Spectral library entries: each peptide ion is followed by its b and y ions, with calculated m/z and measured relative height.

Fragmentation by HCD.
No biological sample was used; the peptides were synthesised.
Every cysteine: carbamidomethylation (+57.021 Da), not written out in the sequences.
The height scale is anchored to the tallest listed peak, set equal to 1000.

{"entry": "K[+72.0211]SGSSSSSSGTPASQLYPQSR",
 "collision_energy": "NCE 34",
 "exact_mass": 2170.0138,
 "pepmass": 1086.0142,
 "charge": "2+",
 "Mz": [175.119, 262.151, 288.155, 487.262, 650.326, 763.410, 978.500, 1146.590, 1304.659],
 "intensity": [307, 75, 106, 1000, 243, 115, 101, 669, 171],
 "label": ["y1", "y2", "b2", "y4", "y5", "y6", "y8", "y10", "y12"]}

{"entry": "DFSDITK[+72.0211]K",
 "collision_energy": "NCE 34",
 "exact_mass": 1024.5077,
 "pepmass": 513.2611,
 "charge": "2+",
 "Mz": [147.113, 263.103, 281.184, 347.229, 350.135, 382.213, 448.277, 465.162, 561.361, 676.388, 763.420, 910.488],
 "intensity": [106, 262, 13, 351, 32, 14, 438, 23, 263, 260, 1000, 9],
 "label": ["y1", "b2", "y4++", "y2", "b3", "y6++", "y3", "b4", "y4", "y5", "y6", "y7"]}

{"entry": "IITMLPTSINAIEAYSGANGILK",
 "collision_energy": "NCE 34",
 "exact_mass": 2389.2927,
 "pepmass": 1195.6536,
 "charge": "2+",
 "Mz": [147.113, 227.175, 260.197, 328.223, 373.281, 430.302, 459.264, 544.345, 672.404, 759.436, 922.499, 993.536, 1122.579, 1235.663, 1306.700, 1420.743, 1620.859, 1721.907, 1818.960],
 "intensity": [199, 517, 168, 1000, 83, 95, 308, 198, 137, 311, 201, 177, 365, 171, 114, 174, 79, 52, 294],
 "label": ["y1", "b2", "y2", "b3", "y3", "y4", "b4", "y5", "y7", "y8", "y9", "y10", "y11", "y12", "y13", "y14", "y16", "y17", "y18"]}

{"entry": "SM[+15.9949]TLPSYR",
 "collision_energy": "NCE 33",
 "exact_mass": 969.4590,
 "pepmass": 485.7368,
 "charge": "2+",
 "Mz": [175.119, 235.075, 261.637, 336.122, 338.182, 425.214, 522.267, 546.259, 635.351, 736.399],
 "intensity": [793, 272, 69, 169, 69, 77, 1000, 192, 172, 486],
 "label": ["y1", "b2", "y4++", "b3", "y2", "y3", "y4", "b5", "y5", "y6"]}

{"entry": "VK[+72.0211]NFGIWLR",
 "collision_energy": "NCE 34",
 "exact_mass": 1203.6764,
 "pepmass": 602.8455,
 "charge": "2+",
 "Mz": [175.119, 288.203, 300.192, 414.235, 474.282, 553.311, 561.303, 587.366, 644.388, 791.456, 905.499, 917.488, 1105.615],
 "intensity": [139, 62, 192, 72, 117, 32, 15, 45, 261, 271, 1000, 30, 157],
 "label": ["y1", "y2", "b2", "b3", "y3", "y8++", "b4", "y4", "y5", "y6", "y7", "b7", "y8"]}

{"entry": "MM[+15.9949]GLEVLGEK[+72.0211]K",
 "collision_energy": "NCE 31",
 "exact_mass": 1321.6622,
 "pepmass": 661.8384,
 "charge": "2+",
 "Mz": [147.113, 279.083, 336.105, 347.229, 449.189, 476.271, 494.290, 533.293, 578.231, 646.377, 677.300, 745.445, 847.405, 874.488, 987.572, 1044.594, 1191.629],
 "intensity": [304, 539, 482, 598, 132, 270, 40, 1000, 113, 476, 77, 414, 12, 556, 73, 919, 105],
 "label": ["y1", "b2", "b3", "y2", "b4", "y3", "y8++", "y4", "b5", "y5", "b6", "y6", "b8", "y7", "y8", "y9", "y10"]}

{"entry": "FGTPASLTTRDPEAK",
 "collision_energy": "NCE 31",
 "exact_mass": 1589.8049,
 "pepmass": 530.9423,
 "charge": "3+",
 "Mz": [147.113, 205.097, 218.150, 306.145, 444.245, 459.238, 559.296, 594.815, 643.341, 674.351, 693.865, 722.376, 917.469, 1030.553, 1117.585, 1188.622],
 "intensity": [1000, 98, 67, 30, 188, 19, 33, 22, 157, 24, 10, 29, 22, 15, 5, 3],
 "label": ["y1", "b2", "y2", "b3", "y4", "y8++", "y10++", "y11++", "y12++", "b7", "y13++", "y14++", "y8", "y9", "y10", "y11"]}

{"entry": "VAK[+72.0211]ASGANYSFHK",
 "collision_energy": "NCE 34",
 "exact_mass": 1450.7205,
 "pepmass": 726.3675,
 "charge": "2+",
 "Mz": [147.113, 171.113, 284.172, 329.182, 371.229, 431.240, 442.266, 505.738, 518.272, 641.315, 676.833, 681.336, 795.378, 866.416, 923.437, 934.463, 1010.469, 1081.506, 1281.622, 1352.659],
 "intensity": [84, 142, 315, 14, 759, 116, 74, 22, 153, 120, 46, 93, 141, 121, 327, 17, 1000, 984, 146, 39],
 "label": ["y1", "b2", "y2", "b7++", "b3", "y3", "b4", "y9++", "y4", "y11++", "y12++", "y5", "y6", "y7", "y8", "b9", "y9", "y10", "y11", "y12"]}

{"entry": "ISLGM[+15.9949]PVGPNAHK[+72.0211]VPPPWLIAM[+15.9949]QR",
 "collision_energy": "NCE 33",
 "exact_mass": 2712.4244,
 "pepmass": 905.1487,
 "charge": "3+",
 "Mz": [175.119, 201.123, 371.229, 515.779, 518.264, 521.250, 564.305, 612.832, 634.334, 747.418, 933.497, 982.503, 1000.530, 1030.550, 1098.591, 1127.603, 1224.656, 1323.724, 1489.783, 1523.840],
 "intensity": [86, 182, 115, 117, 39, 42, 501, 516, 80, 101, 64, 43, 105, 199, 237, 157, 1000, 114, 80, 72],
 "label": ["y1", "b2", "b4", "y8++", "b5", "y4", "y9++", "y10++", "y5", "y6", "y7", "b10", "y17++", "y8", "y19++", "y9", "y10", "y11", "b14", "y12"]}

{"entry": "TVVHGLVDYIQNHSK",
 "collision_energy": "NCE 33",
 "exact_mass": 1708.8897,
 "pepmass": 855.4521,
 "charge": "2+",
 "Mz": [147.113, 201.123, 371.204, 437.251, 485.247, 494.272, 607.356, 705.860, 706.425, 755.394, 889.453, 1004.480, 1103.548, 1216.632, 1273.654, 1410.712],
 "intensity": [532, 502, 177, 351, 241, 212, 223, 759, 199, 345, 298, 393, 340, 198, 1000, 254],
 "label": ["y1", "b2", "y3", "b4", "y4", "b5", "b6", "y12++", "b7", "y13++", "y7", "y8", "y9", "y10", "y11", "y12"]}

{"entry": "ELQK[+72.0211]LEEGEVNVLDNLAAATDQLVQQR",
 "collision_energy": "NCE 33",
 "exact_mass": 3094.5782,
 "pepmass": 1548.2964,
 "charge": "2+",
 "Mz": [175.119, 303.178, 371.193, 431.236, 530.305, 571.309, 643.389, 684.393, 771.447, 813.435, 886.474, 942.478, 987.522, 1058.559, 1129.596, 1200.633, 1313.717, 1427.760, 1542.787, 1655.871, 1868.982],
 "intensity": [315, 258, 246, 634, 283, 437, 187, 165, 746, 223, 367, 171, 590, 1000, 879, 546, 183, 388, 285, 488, 178],
 "label": ["y1", "y2", "b3", "y3", "y4", "b4", "y5", "b5", "y6", "b6", "y7", "b7", "y8", "y9", "y10", "y11", "y12", "y13", "y14", "y15", "y17"]}

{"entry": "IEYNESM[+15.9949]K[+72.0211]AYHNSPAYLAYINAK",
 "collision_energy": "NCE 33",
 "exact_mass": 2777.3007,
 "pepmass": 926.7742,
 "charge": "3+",
 "Mz": [147.113, 218.150, 243.134, 332.193, 406.197, 445.277, 520.240, 562.311, 608.340, 649.283, 679.377, 731.378, 792.461, 848.428, 912.399, 948.486, 955.525, 1022.004, 1026.562, 1065.520, 1123.615, 1130.041, 1187.063, 1210.647, 1268.594, 1324.690, 1461.749, 1624.812, 1695.849],
 "intensity": [209, 201, 1000, 540, 65, 314, 117, 83, 425, 42, 262, 76, 194, 45, 33, 131, 173, 38, 92, 172, 417, 52, 74, 229, 98, 272, 193, 105, 47],
 "label": ["y1", "y2", "b2", "y3", "b3", "y4", "b4", "y10++", "y5", "b5", "y6", "y13++", "y7", "y15++", "b15++", "y16++", "y8", "y17++", "y9", "y18++", "y10", "y19++", "y20++", "y11", "y21++", "y12", "y13", "y14", "y15"]}

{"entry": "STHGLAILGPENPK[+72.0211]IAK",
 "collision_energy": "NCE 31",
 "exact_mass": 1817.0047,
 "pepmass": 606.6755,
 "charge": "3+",
 "Mz": [147.113, 218.150, 314.705, 326.146, 331.234, 340.690, 383.167, 484.774, 496.251, 513.285, 531.350, 567.289, 569.827, 628.403, 644.338, 680.373, 742.446, 793.457, 815.470, 850.478, 871.488, 968.541, 1025.563, 1138.647],
 "intensity": [209, 230, 43, 71, 104, 66, 107, 592, 248, 453, 7, 1000, 50, 603, 56, 740, 347, 69, 13, 236, 197, 395, 440, 14],
 "label": ["y1", "y2", "y5++", "b3", "y3", "b7++", "b4", "y8++", "b5", "y9++", "y4", "b6", "y10++", "y5", "b13++", "b7", "y6", "b8", "y15++", "b9", "y7", "y8", "y9", "y10"]}

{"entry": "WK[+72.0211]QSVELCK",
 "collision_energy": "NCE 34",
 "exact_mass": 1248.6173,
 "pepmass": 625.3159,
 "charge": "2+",
 "Mz": [147.113, 387.203, 515.261, 552.263, 602.293, 701.362, 830.404, 943.488, 1063.545, 1103.519],
 "intensity": [513, 1000, 325, 41, 75, 37, 61, 47, 48, 35],
 "label": ["y1", "b2", "b3", "b8++", "b4", "b5", "b6", "b7", "y8", "b8"]}